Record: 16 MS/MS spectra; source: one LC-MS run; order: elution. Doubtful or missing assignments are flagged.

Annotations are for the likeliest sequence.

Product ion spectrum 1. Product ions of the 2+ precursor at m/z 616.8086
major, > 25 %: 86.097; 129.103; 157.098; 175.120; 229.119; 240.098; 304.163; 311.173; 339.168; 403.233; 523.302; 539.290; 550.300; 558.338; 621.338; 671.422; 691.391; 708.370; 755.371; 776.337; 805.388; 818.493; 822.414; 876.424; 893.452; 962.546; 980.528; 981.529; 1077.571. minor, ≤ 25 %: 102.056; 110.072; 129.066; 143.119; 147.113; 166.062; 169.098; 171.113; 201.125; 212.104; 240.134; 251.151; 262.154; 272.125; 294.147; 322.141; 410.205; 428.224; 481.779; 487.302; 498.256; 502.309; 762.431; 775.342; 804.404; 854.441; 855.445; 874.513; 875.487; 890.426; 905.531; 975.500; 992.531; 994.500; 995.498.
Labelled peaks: nothing assigned
Ranked matches: unidentified

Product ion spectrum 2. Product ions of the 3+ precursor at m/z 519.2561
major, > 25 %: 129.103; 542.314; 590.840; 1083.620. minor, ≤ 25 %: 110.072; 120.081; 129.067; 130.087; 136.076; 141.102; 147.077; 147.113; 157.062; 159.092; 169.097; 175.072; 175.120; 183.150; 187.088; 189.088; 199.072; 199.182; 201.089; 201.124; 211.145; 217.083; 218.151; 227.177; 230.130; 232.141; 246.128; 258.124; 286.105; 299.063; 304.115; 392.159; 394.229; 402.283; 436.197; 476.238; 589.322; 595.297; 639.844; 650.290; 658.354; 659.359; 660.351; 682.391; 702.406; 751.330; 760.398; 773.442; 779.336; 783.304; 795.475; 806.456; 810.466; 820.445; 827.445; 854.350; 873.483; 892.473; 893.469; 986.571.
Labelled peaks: y1+ +K at 147.113, y2+ +A at 218.151, y4+ +EE at 476.238, y5+ +L at 589.322, y6+ +L at 702.406, y7+ +A at 773.442, b6++ at 392.159, b7+ +A at 854.350, y1-H2O+ at 129.103, y1-NH3+ at 130.087, y2-NH3+ at 201.124, a2+ at 246.128, imm(H) at 110.072
Ranked matches: {"C(cam)IEHNEALLEEAK": 0.99}
PTMs: carbamidomethylation on C1
Theoretical neutral mass: 1554.7348 Da
Error: +7.5 ppm
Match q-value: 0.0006
Organism: Homo sapiens
Order not shown by the fragments: C1-E6

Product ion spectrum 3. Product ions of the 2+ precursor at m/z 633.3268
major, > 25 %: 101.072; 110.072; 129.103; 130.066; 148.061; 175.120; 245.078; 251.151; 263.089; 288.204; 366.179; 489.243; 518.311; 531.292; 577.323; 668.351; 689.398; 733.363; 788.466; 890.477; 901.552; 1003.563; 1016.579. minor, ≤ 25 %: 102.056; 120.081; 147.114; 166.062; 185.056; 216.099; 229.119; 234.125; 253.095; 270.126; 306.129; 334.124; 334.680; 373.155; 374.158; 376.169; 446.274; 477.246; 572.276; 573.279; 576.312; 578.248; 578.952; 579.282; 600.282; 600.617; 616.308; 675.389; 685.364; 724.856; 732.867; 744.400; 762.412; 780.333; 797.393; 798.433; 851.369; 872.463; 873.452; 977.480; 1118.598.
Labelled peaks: y1+ +E at 148.061, y2+ +D at 263.089, y3+ +I at 376.169, b4+ at 446.274, b6+ +TQ at 675.389, b7+ +S at 762.412, b8+ +Q at 890.477, b9+ +I at 1003.563, b10+ +D at 1118.598, y2-H2O+ at 245.078, b7-H2O+ at 744.400, b8-H2O+ at 872.463, b8-NH3+ at 873.452, imm(Q) at 101.072, imm(E) at 102.056, imm(F) at 120.081
Ranked matches: {"KLGFTQSQIDE": 0.99}
PTMs: none
Theoretical neutral mass: 1264.6299 Da
Error: +7.2 ppm
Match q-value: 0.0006
Organism: Homo sapiens
Order not shown by the fragments: K1-F4, T5-Q6

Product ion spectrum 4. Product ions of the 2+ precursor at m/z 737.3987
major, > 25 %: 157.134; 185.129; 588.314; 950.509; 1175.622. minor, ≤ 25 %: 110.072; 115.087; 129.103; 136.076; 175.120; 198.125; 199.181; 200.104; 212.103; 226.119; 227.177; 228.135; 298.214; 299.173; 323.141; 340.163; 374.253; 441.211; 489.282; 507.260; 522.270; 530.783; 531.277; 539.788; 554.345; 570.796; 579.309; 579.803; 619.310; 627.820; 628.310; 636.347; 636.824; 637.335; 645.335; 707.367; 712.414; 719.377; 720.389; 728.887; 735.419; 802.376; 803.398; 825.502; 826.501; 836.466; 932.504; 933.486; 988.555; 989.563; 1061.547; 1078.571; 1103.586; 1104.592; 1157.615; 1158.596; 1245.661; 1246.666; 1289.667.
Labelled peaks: y1+ +R at 175.120, y3+ +AK at 374.253, y4+ +D at 489.282, y5+ +F at 636.347, y6+ +V at 735.419, y7+ +T at 836.466, y8+ +N at 950.509, y9+ +Q at 1078.571, y9++ at 539.788, y10+ +P at 1175.622, y10++ at 588.314, y11+ +N at 1289.667, y11++ at 645.335, b2+ +AL at 185.129, b3+ +N at 299.173, y8-H2O+ at 932.504, y8-NH3+ at 933.486, y9-NH3+ at 1061.547, y9-H2O++ at 530.783, y9-NH3++ at 531.277, y10-H2O+ at 1157.615, y10-NH3+ at 1158.596, y10-H2O++ at 579.309, y10-NH3++ at 579.803, y11-NH3++ at 636.824, b5-NH3+ at 507.260, a2+ at 157.134, parent-NH3++ at 728.887, PQ-CO internal at 198.125, NP internal at 212.103, PQ internal at 226.119, LN internal at 228.135, NPQ internal at 340.163, PQNT internal at 441.211
Ranked matches: {"ALNPQNTVFDAKR": 0.99}
PTMs: none
Theoretical neutral mass: 1472.7736 Da
Error: +6.3 ppm
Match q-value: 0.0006
Organism: Homo sapiens
Order not shown by the fragments: A1-L2, A11-K12

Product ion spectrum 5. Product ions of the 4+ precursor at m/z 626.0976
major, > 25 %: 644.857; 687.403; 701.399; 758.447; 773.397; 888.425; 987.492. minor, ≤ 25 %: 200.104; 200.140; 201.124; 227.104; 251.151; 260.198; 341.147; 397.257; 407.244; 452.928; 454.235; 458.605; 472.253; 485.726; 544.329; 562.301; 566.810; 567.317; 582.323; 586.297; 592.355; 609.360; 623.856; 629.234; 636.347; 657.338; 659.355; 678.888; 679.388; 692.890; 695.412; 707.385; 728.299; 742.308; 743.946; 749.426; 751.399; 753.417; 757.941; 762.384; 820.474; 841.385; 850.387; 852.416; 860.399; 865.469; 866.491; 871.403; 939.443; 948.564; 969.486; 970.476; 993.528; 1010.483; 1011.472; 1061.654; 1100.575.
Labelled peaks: y2+ +IK at 260.198, y3+ +H at 397.257, y4+ +F at 544.329, y5+ +D at 659.355, y6+ +N at 773.397, y7+ +D at 888.425, y8+ +V at 987.492, y9+ +L at 1100.575, b4+ at 407.244, b5+ +K(cam) at 592.355, b6+ +D at 707.385, b7+ +L at 820.474, b8+ +K at 948.564, b11++ +PEN at 644.857, b12++ +I at 701.399, b13++ +L at 757.941, y7-NH3+ at 871.403, y8-H2O+ at 969.486, y8-NH3+ at 970.476, b11-NH3++ at 636.347, b12-NH3++ at 692.890, b13-NH3++ at 749.426, a6+ at 679.388, PE internal at 227.104, IH internal at 251.151, PEN internal at 341.147, PENI internal at 454.235, PENIL internal at 567.317, b13++ isotope at 758.447
Ranked matches: {"GVIHK(cam)DLKPENILVDNDFHIK": 0.55, "(cam)-GVIHKDLKPENILVDNDFHIK": 0.15, "GVIH(cam)KDLKPENILVDNDFHIK": 0.15}
Same sequence; the site is what is uncertain.
Organism: Homo sapiens

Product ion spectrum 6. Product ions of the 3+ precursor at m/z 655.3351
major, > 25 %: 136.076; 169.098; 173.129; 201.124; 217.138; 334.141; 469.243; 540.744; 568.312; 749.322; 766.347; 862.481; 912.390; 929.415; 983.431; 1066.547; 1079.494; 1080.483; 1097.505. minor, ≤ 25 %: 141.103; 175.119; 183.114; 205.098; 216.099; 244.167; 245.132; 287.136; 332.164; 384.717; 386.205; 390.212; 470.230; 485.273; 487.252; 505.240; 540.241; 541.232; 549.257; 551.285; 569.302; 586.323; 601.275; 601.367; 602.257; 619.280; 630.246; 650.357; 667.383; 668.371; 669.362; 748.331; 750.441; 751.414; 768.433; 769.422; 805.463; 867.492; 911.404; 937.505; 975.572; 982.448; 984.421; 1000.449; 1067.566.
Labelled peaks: nothing assigned
Ranked matches: not identified

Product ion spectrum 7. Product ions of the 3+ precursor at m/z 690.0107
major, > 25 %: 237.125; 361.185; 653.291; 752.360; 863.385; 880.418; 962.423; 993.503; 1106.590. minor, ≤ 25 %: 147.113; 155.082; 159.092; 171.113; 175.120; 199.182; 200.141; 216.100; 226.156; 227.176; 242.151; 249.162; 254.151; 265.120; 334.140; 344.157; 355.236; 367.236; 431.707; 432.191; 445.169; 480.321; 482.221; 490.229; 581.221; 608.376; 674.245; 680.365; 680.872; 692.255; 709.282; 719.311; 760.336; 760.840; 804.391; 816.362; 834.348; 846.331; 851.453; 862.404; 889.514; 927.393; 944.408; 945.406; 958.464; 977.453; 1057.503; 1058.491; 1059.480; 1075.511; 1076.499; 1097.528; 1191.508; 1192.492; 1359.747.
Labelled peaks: y1+ +R at 175.120, y3+ +GE at 361.185, y4+ +E at 490.229, y5+ +Y at 653.291, y6+ +V at 752.360, y7+ +Q at 880.418, y8+ +I at 993.503, y9+ +L at 1106.590, y12++ +PGV at 680.365, b2+ +TY at 265.120, b5+ +SDN at 581.221, b6+ +Q at 709.282, b9+ +PGV at 962.423, b10+ +L at 1075.511, y3-NH3+ at 344.157, y7-H2O+ at 862.404, y7-NH3+ at 863.385, y7-H2O++ at 431.707, b3-H2O+ at 334.140, b6-NH3+ at 692.255, b8-NH3+ at 846.331, b9-H2O+ at 944.408, b9-NH3+ at 945.406, b10-H2O+ at 1057.503, b10-NH3+ at 1058.491, a2+ at 237.125, PG internal at 155.082, LI-CO internal at 199.182, LI internal at 227.176, IQ internal at 242.151, PGV internal at 254.151, LIQ internal at 355.236, PGVL internal at 367.236, SDNQ internal at 445.169, PGVLI internal at 480.321, PGVLIQ internal at 608.376, y12++ isotope at 680.872
Ranked matches: {"TYSDNQPGVLIQVYEGER": 0.99}
PTMs: none
Theoretical neutral mass: 2066.9909 Da
Error: +9.4 ppm
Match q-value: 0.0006
Order not shown by the fragments: T1-Y2, S3-N5, P7-V9, G16-E17

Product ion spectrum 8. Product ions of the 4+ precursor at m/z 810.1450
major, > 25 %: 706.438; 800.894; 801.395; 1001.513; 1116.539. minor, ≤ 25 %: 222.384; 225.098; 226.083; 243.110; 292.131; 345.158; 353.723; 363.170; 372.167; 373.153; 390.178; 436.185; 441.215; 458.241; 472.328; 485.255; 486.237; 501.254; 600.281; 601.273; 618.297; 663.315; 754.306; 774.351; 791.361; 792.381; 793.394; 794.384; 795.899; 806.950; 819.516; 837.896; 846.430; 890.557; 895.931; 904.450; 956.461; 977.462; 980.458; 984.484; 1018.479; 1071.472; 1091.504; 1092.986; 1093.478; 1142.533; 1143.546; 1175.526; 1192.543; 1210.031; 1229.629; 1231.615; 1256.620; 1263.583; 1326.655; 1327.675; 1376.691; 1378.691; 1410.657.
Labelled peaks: y4+ at 472.328, y6+ +PH at 706.438, y6++ at 353.723, y7+ +L at 819.516, y8+ +A at 890.557, b16++ at 794.384, b21++ at 1092.986, b23++ +YA at 1210.031
Ranked matches: {"TTGIVM(ox)DSGDGVTHTVPIYEGYALPHAILR, carrying a calcium ion in place of two protons (+37.947 Da) at an undetermined site": 0.35}

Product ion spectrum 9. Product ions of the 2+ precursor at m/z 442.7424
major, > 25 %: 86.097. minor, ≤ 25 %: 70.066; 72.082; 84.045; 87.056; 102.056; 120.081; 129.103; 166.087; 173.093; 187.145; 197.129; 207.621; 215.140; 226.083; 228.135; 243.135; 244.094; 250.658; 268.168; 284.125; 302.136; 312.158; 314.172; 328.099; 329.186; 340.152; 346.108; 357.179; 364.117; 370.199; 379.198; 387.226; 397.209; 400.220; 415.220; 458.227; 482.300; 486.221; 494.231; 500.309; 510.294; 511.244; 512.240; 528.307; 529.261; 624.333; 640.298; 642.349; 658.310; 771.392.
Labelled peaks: y3+ +AQ(-nh3)K at 329.186, y4+ +A at 400.220, y5+ +E at 529.261, y6+ +L at 642.349, y7+ +E at 771.392, b2+ +LE at 243.135, y1-H2O+ at 129.103, y3-NH3+ at 312.158, y5-NH3+ at 512.240, y6-H2O+ at 624.333, a2+ at 215.140, LEA internal at 314.172, imm(E-H2O) at 84.045, imm(L/I) at 86.097, imm(E) at 102.056
Ranked matches: {"LELEAAQ(-nh3)K": 0.75}

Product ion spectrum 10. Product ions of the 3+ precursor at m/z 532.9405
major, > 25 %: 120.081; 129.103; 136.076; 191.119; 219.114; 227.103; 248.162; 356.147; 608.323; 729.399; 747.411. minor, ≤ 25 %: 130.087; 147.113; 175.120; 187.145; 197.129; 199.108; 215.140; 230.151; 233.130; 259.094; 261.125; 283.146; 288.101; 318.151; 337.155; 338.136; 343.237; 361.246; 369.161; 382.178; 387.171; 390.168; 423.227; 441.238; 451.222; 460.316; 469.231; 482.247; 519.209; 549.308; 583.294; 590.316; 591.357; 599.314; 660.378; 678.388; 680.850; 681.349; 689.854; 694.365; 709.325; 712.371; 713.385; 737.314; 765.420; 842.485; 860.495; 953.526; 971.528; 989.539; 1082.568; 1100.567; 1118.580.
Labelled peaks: y1+ +K at 147.113, y2+ +T at 248.162, y3+ +L at 361.246, y4+ +V at 460.316, y5+ +M at 591.357, y6+ +S at 678.388, y7+ +S(-h2o) at 747.411, y8+ +I at 860.495, y9+ +E at 989.539, y10+ +E at 1118.580, y11++ +P at 608.323, y12++ +Y at 689.854, b2+ +AF at 219.114, b3+ +Y at 382.178, b6+ +PEE at 737.314, y1-H2O+ at 129.103, y1-NH3+ at 130.087, y2-H2O+ at 230.151, y3-H2O+ at 343.237, y6-H2O+ at 660.378, y7-H2O+ at 729.399, y8-H2O+ at 842.485, y9-H2O+ at 971.528, y10-H2O+ at 1100.567, y11-H2O++ at 599.314, y12-H2O++ at 680.850, a2+ at 191.119, a6+ at 709.325, LT-CO internal at 187.145, LT-H2O internal at 197.129, PE-CO internal at 199.108, LT internal at 215.140, PE internal at 227.103, YP-CO internal at 233.130, EE internal at 259.094, YP internal at 261.125, S(-h2o)SM internal at 288.101, SMV internal at 318.151, PEE-H2O internal at 338.136, PEE internal at 356.147, S(-h2o)SMV internal at 387.171, YPE internal at 390.168, PEEI internal at 469.231, YPEE internal at 519.209, imm(F) at 120.081, imm(Y) at 136.076, y12-H2O++ isotope at 681.349
Ranked matches: {"AFYPEEIS(-h2o)SMVLTK": 0.80}

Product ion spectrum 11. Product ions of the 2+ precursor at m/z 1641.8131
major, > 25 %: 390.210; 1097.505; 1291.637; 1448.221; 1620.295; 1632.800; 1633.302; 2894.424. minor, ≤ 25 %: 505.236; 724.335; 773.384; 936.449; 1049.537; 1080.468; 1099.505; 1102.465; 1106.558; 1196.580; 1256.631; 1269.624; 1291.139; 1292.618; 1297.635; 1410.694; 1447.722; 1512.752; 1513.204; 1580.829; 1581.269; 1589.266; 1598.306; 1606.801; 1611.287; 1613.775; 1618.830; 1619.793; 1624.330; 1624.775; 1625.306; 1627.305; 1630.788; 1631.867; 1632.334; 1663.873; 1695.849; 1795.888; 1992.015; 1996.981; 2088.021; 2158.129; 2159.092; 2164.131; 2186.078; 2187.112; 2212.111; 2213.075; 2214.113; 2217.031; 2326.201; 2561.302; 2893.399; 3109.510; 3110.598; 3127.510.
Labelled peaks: nothing assigned
Ranked matches: no confident match

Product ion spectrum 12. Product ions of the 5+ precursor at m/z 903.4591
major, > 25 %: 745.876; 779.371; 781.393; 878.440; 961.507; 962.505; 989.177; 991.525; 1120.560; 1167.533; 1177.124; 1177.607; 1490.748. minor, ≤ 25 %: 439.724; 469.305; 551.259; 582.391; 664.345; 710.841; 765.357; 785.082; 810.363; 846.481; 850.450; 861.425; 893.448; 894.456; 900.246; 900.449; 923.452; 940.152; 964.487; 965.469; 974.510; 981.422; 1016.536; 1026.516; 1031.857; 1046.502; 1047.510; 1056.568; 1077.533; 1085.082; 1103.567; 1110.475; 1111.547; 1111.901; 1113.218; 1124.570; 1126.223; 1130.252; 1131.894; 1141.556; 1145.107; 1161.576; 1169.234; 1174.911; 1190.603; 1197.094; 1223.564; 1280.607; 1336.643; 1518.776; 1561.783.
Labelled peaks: nothing assigned
Ranked matches: no peptide assigned

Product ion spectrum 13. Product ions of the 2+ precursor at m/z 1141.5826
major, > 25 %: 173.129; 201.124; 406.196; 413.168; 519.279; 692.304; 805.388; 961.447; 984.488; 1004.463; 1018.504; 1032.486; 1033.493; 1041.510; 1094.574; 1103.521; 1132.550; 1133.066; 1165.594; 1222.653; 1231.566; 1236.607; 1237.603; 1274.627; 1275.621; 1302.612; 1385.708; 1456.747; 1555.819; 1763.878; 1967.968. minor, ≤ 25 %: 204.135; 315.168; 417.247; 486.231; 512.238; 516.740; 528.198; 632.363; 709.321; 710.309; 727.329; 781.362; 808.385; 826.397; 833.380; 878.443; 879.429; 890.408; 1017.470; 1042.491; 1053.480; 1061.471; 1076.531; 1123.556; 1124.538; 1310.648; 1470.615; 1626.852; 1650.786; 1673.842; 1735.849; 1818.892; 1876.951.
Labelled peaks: nothing assigned
Ranked matches: unassigned

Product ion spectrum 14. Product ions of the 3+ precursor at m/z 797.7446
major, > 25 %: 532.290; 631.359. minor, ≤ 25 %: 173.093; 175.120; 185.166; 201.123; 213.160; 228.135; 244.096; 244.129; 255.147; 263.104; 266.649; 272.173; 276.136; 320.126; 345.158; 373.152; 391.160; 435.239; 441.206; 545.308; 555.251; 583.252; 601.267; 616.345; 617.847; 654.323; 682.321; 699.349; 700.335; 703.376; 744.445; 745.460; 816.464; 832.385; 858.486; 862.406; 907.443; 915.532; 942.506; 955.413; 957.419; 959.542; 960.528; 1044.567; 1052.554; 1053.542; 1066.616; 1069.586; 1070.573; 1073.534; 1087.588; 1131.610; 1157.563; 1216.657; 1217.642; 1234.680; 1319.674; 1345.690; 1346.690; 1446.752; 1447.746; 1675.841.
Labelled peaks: y1+ +R at 175.120, y2+ +P at 272.173, y3+ +Y at 435.239, y4+ +P at 532.290, y4++ at 266.649, y5+ +V at 631.359, y6+ +L at 744.445, y7+ +N at 858.486, y8+ +T at 959.542, y9+ +Q at 1087.588, y10+ +F at 1234.680, y10++ at 617.847, y11+ +E(-h2o) at 1345.690, y12+ +T at 1446.752, b2+ +FD at 263.104, b3+ +G at 320.126, b4+ +A at 391.160, b8+ at 832.385, b11+ +LTE(-h2o) at 1157.563, y2-NH3+ at 255.147, y8-NH3+ at 942.506, y9-H2O+ at 1069.586, y9-NH3+ at 1070.573, y10-H2O+ at 1216.657, y10-NH3+ at 1217.642, b4-H2O+ at 373.152, b6-NH3+ at 601.267, b7-H2O+ at 699.349, b7-NH3+ at 700.335, LV-CO internal at 185.166, LV internal at 213.160, LN internal at 228.135, DGA internal at 244.096, FQ internal at 276.136, y11+ isotope at 1346.690, y12+ isotope at 1447.746
Ranked matches: {"FDGALNVDLTE(-h2o)FQTNLVPYPR": 0.65, "FDGALNVDLT(-h2o)EFQTNLVPYPR": 0.20}
Same sequence; the site is what is uncertain.

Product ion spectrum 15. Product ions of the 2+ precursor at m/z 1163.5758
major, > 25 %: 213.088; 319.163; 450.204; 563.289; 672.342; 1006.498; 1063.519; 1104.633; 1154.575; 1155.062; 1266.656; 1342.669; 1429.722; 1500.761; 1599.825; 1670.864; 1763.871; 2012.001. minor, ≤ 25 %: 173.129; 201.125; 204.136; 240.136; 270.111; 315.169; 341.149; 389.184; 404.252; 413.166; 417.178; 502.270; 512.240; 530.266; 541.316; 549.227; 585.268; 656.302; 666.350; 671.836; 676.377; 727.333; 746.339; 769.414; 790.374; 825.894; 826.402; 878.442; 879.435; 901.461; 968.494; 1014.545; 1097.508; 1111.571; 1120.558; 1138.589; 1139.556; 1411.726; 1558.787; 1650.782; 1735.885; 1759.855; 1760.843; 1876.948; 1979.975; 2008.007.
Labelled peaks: nothing assigned
Ranked matches: no confident match

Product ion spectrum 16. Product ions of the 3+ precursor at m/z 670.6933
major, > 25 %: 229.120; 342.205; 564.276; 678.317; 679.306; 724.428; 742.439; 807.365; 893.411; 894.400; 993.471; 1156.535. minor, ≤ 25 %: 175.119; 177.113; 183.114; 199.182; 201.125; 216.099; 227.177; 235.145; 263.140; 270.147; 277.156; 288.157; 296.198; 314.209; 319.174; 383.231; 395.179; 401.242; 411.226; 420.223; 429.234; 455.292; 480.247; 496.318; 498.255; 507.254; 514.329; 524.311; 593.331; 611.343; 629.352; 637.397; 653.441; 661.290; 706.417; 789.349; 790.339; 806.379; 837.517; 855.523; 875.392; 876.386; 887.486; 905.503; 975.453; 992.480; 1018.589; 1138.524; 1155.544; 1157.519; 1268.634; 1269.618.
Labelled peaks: y1+ +R at 175.119, b2+ +TV at 201.125, b4+ +VT at 401.242, b2-H2O+ at 183.114, b4-H2O+ at 383.231
Ranked matches: {"TVVTPLDMNRFQSKAFR": 0.15, "YQKSQGMASLNLPAVSWK via the M+2 peak": 0.10}
Another sequence also explains some of the peaks.

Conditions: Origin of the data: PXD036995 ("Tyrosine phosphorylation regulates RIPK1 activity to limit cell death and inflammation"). The sample was obtained from Homo sapiens. The study asks how tyrosine phosphorylation of RIPK1 regulates TNF-induced cell death and inflammation. For the proteomics part, Flag-tagged human RIPK1 was overexpressed in HEK293T cells and immunoprecipitated to identify associated proteins, including candidate kinases, by LC-MS/MS of excised gel bands. Recorded for this sample: strain: HEK293T; material: cells; genotype: overexpression of Flag-tagged human RIPK1; treatment: anti-Flag pull-down of Flag-RIPK1; extract: anti-Flag immunoprecipitate, in-gel tryptic digest. Proteolytic enzyme: trypsin. Acquisition details: instrument Orbitrap Fusion, fragmentation HCD.